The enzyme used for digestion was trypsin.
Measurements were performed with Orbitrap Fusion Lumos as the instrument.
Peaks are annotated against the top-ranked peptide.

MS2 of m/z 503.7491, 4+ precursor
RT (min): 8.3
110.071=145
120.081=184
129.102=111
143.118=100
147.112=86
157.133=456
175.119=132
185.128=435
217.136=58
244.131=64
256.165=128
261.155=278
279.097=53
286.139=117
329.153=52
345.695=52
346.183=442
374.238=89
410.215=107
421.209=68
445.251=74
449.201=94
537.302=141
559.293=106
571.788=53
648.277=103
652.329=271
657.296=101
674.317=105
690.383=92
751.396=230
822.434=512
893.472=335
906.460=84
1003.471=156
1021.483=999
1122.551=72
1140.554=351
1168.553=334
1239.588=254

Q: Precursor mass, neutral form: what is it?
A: The m/z less the proton mass (1.00728), all multiplied by 4, is 2010.967 Da.

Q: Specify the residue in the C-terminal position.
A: R, that is, arginine.

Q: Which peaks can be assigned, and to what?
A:
* 110.071 = imm(H)
* 120.081 = imm(F)
* 175.119 = y1
* 286.139 = int AVD
* 329.153 = y3-NH3
* 345.695 = b5(2+)
* 346.183 = y3
* 410.215 = b6(2+)
* 445.251 = y4
* 559.293 = y5
* 657.296 = y6-NH3
* 674.317 = y6
* 690.383 = b5
* 906.460 = b7
* 1003.471 = b8-H2O
* 1021.483 = b8
* 1140.554 = a9
* 1168.553 = b9
* 1239.588 = b10

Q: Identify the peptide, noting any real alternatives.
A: RPLWHESDFAVDNVGNR, 0.99

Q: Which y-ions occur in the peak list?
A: y1, y3, y4, y5 and y6.

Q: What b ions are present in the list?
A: b5, b6, b7, b8, b9 and b10.

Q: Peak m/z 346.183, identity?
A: m/z 346.183 = y3; the last 3 residues (GNR), charge 1+.

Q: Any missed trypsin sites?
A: No, none.